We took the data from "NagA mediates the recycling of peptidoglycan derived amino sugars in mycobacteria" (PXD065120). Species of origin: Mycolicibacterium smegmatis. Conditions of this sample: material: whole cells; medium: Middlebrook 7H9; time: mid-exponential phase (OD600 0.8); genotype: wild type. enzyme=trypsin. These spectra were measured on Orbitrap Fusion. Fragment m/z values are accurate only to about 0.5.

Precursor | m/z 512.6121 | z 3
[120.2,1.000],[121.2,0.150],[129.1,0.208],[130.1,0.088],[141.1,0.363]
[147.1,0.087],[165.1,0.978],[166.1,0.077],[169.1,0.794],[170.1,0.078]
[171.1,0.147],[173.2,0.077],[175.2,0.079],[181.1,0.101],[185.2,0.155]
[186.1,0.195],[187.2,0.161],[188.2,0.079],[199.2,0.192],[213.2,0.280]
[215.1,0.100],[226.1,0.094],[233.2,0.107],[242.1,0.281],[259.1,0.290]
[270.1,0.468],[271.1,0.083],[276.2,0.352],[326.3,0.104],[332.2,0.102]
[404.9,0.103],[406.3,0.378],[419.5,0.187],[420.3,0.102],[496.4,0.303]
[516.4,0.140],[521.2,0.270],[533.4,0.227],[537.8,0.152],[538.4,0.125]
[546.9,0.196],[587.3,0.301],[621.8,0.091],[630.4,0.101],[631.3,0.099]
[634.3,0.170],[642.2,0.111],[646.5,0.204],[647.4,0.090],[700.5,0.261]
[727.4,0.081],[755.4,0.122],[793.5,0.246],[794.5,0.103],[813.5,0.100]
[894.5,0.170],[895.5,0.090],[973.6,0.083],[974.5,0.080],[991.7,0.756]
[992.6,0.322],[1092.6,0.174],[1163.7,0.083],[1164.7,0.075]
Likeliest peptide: FQPATPTFLNSGKK - very strong
Chemical formula: C71H110N18O20
Intensity explained: 39%
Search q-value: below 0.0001
Taxon: Mycolicibacterium smegmatis
Precursor neutral mass: 1534.814 Da
Explained peaks:
120.2: imm F
991.7: y(9)
276.2: b(2)
992.6: y(9) M+1
496.4: y(9)^2+
259.1: b(2)-17
793.5: y(7)
533.4: y(5)
129.1: y(1)-18
646.5: y(6)
546.9: y(10)^2+
1092.6: y(10)
894.5: y(8)
642.2: b(6)
794.5: y(7) M+1
332.2: y(3)
647.4: y(6) M+1
895.5: y(8) M+1
147.1: y(1)
973.6: y(9)-18
1163.7: y(11)
1164.7: y(11) M+1